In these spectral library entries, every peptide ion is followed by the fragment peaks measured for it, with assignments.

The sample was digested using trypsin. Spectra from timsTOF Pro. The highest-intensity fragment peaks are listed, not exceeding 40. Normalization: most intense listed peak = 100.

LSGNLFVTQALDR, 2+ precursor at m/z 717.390
235.106 ... 12
290.143 ... 4 <y2>
334.138 ... 9
355.160 ... 5 <b4-NH3>
372.186 ... 15 <b4>
403.230 ... 10 <y3>
440.247 ... 8
457.275 ... 7 <a5>
468.243 ... 5 <b5-NH3>
474.232 ... 5
474.264 ... 6 <y4>
485.270 ... 12 <b5>
502.226 ... 7
582.303 ... 7
587.314 ... 12
596.296 ... 5
602.320 ... 11 <y5>
604.339 ... 7 <a6>
615.310 ... 5 <b6-NH3>
632.340 ... 10 <b6>
686.355 ... 4 <y6-NH3>
703.371 ... 84 <y6>
708.376 ... 8 <prec-H2O^2+>
711.342 ... 7
715.377 ... 6
802.439 ... 81 <y7>
826.370 ... 16
949.507 ... 100 <y8>
954.432 ... 16
959.491 ... 6
1062.591 ... 7 <y9>
1063.589 ... 9 <y9 iso1>
1101.498 ... 5
1172.547 ... 5
1173.544 ... 8
1177.638 ... 6
1233.661 ... 6 <y11>
1415.745 ... 20
1433.717 ... 7
1434.791 ... 11
Certainty: 99%

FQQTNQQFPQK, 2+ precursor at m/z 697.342
213.171 ... 8
242.076 ... 8
257.160 ... 8 <y2-H2O>
372.222 ... 100 <y3>
374.187 ... 7
404.188 ... 29 <b3>
450.705 ... 8
487.230 ... 12 <b4-H2O>
501.279 ... 12 <y4-H2O>
519.289 ... 43 <y4>
550.778 ... 9 <y9-H2O^2+>
592.240 ... 11
606.297 ... 10
619.281 ... 15 <b5>
623.805 ... 14 <y10^2+>
630.327 ... 14 <y5-NH3>
639.213 ... 9
647.350 ... 16 <y5>
657.326 ... 11
671.293 ... 8
672.322 ... 9
678.256 ... 14
679.340 ... 10
688.339 ... 16 <prec-H2O^2+>
689.803 ... 12
729.322 ... 11 <b6-H2O>
747.340 ... 25 <b6>
757.420 ... 10
775.410 ... 12 <y6>
796.325 ... 9
859.364 ... 10
889.451 ... 40 <y7>
988.434 ... 8
990.500 ... 75 <y8>
1035.428 ... 8
1101.532 ... 47
1118.551 ... 77 <y9>
1357.628 ... 43
1376.663 ... 36
1394.689 ... 42
Certainty: 99%

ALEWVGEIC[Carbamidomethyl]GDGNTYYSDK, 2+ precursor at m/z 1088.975
314.166 ... 2 <b3>
349.170 ... 2 <y3>
391.980 ... 1
486.230 ... 2
500.250 ... 5 <b4>
512.231 ... 3 <y4>
513.235 ... 4
526.293 ... 2
571.330 ... 1
599.320 ... 10 <b5>
601.322 ... 2
653.350 ... 2
766.453 ... 2
776.346 ... 3 <y6>
785.381 ... 6 <b7>
799.395 ... 2
810.404 ... 2
815.375 ... 1
898.461 ... 8 <b8>
900.479 ... 2
947.404 ... 3 <y8>
960.418 ... 1
996.917 ... 2 <y17^2+>
1017.439 ... 2
1034.958 ... 2
1079.962 ... 3 <prec-H2O^2+>
1091.516 ... 7
1111.537 ... 2
1119.455 ... 3 <y10>
1279.485 ... 14 <y11>
1678.786 ... 1
1863.793 ... 8 <y16>
2114.962 ... 4
2132.017 ... 4
2159.925 ... 12
2176.834 ... 6
2176.942 ... 100 <prec>
2180.061 ... 21
3156.240 ... 6
3263.277 ... 6
Certainty: 99%

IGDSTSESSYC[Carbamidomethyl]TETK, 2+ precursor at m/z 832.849
286.100 ... 2
286.139 ... 7 <b3>
343.123 ... 6
359.189 ... 2 <y3-H2O>
373.167 ... 2 <b4>
377.200 ... 3 <y3>
430.155 ... 2
438.195 ... 4
446.222 ... 2 <a5>
456.206 ... 2 <b5-H2O>
474.216 ... 5 <b5>
478.248 ... 5 <y4>
559.199 ... 2
577.205 ... 3
638.277 ... 11 <y5>
647.272 ... 2
690.288 ... 7 <b7>
741.302 ... 3
760.335 ... 2
776.308 ... 5 <y14^2+>
778.323 ... 4
801.337 ... 5 <y6>
814.837 ... 8
864.358 ... 4 <b9>
888.372 ... 16 <y7>
975.403 ... 26 <y8>
1096.432 ... 2
1104.450 ... 11 <y9>
1191.478 ... 21 <y10>
1292.520 ... 7 <y11>
1343.545 ... 9
1379.540 ... 2 <y12>
1494.583 ... 3 <y13>
1514.598 ... 6
1551.608 ... 9 <y14>
1610.666 ... 2
1628.664 ... 18
1646.679 ... 13
1664.689 ... 100 <prec>
1666.696 ... 33
Certainty: 99%

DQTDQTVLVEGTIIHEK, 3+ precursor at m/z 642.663
244.088 ... 8 <b2>
267.108 ... 7 <internal HE>
345.138 ... 9 <b3>
380.195 ... 9
410.168 ... 7
413.213 ... 61 <y3>
428.178 ... 22
446.185 ... 10 <internal TDQT>
456.170 ... 8
494.274 ... 9
526.295 ... 28 <y4>
527.245 ... 13
588.224 ... 14 <b5>
595.339 ... 8
612.336 ... 12
625.237 ... 10
636.215 ... 14
639.377 ... 13 <y5>
644.282 ... 12
651.344 ... 30
654.233 ... 16
656.288 ... 8
658.338 ... 11
671.253 ... 24 <b6-H2O>
689.269 ... 15 <b6>
734.292 ... 7
740.429 ... 18 <y6>
750.415 ... 10
752.307 ... 25
770.328 ... 33 <b7-H2O>
780.385 ... 8
788.335 ... 12 <b7>
797.447 ... 100 <y7>
860.463 ... 18
879.452 ... 8
883.410 ... 13 <b8-H2O>
908.479 ... 29 <y8-H2O>
926.493 ... 94 <y8>
1025.557 ... 59 <y9>
1138.640 ... 39 <y10>
Certainty: 99%